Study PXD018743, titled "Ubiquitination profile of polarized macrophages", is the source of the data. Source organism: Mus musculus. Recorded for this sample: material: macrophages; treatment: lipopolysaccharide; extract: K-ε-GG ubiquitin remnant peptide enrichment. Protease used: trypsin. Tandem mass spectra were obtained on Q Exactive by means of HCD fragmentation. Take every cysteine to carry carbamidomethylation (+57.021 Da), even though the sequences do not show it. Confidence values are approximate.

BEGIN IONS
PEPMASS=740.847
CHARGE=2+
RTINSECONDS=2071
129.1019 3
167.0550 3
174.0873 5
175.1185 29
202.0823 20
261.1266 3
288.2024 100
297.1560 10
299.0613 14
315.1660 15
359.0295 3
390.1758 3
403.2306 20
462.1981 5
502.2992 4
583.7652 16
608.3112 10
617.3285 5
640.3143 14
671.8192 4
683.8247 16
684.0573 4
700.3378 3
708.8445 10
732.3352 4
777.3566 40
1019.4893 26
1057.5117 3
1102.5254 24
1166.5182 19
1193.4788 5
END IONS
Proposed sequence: NSIM[Oxidation]K[GG]CDVDIR [firm]
Mods: oxidation on M4 and a diglycine remnant of ubiquitin on K5; Precursor neutral mass: 1479.679 Da; Residues the ladder does not order: none
Fragment ions: a2 = 174.0873, y1 = 175.1185, b2 = 202.0823, int(IM[Oxidation]) = 261.1266, y2 = 288.2024, b3-H2O = 297.1560, b3 = 315.1660, y3 = 403.2306, b4 = 462.1981, y4 = 502.2992, y8^2 = 583.7652, y9-CH4SO^2 = 608.3112, y5 = 617.3285, y9^2 = 640.3143, y10^2 = 683.8247, prec-CH4SO^2 = 708.8445, prec-NH3^2 = 732.3352, y6 = 777.3566, y7 = 1019.4893, y8-CH4SO = 1102.5254, y8 = 1166.5182, b9 = 1193.4788